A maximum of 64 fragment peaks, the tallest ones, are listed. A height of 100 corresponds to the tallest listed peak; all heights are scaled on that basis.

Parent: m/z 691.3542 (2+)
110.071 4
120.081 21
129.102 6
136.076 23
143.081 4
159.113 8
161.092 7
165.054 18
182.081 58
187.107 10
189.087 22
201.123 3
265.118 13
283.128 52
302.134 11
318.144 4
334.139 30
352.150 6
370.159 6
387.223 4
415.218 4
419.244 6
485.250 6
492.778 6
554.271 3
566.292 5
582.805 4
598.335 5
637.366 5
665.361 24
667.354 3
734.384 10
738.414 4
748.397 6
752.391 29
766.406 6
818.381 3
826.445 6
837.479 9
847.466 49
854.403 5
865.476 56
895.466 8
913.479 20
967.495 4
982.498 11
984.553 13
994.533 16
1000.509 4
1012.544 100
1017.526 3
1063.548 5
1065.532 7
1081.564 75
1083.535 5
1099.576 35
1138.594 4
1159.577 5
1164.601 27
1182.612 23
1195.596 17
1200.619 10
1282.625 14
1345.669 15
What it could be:
- VSDILHSLFSTY | 99%
PTMs: none
Theoretical neutral mass: 1380.6925 Da
Precursor error: +1.0 ppm
Protein match: Ran-binding protein 6 (RANBP6, O60518)
Taxon: Homo sapiens
Measured neutral mass: 1380.694 Da
Assigned peaks: H immonium = 110.07; F immonium = 120.08; Y immonium = 136.08; a2 = 159.11; int ST-CO = 161.09; y1 = 182.08; b2 = 187.11; int ST = 189.09; int SL = 201.12; y2-H2O = 265.12; y2 = 283.13; b3 = 302.13; y3-H2O = 352.15; y3 = 370.16; a4 = 387.22; b4 = 415.22; int HSLF = 485.25; a6 = 637.37; b6 = 665.36; b7-H2O = 734.38; b7 = 752.39; a8 = 837.48; b8-H2O = 847.47; y7 = 854.40; b8 = 865.48; a9 = 984.55; b9-H2O = 994.53; b9 = 1012.54; b10-H2O = 1081.56; b10 = 1099.58; b11-H2O = 1182.61; y10 = 1195.60; b11 = 1200.62; y11 = 1282.63

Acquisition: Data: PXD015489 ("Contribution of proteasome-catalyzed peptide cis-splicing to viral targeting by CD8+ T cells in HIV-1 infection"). The sample material stems from Homo sapiens. Sample conditions: strain: C8166; material: T cell line cells; treatment: HIV-1 IIIB infection; extract: HLA class I-bound peptides (W6/32 immunoprecipitation). The peptides were analyzed without enzymatic digestion. Acquired on Orbitrap Fusion Lumos.